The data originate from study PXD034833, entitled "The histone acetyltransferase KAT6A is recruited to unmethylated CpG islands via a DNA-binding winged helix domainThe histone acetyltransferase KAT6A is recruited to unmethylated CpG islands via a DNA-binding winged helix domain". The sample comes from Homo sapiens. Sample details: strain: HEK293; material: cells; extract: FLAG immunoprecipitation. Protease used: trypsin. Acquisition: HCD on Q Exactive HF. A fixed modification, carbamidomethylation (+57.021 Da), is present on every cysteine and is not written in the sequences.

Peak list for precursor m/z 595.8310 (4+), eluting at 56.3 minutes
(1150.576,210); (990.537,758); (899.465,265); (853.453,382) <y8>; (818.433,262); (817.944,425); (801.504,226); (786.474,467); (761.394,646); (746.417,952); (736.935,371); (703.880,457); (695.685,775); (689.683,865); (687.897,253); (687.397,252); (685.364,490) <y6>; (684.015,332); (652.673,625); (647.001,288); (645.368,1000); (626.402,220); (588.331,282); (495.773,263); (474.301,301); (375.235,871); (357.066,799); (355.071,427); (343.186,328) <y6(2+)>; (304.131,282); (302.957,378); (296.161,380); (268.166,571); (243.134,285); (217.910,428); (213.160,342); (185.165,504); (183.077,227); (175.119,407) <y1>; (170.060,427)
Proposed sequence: WQEPPPVKQVKPLPAPLDGQR
Assignment confidence: tentative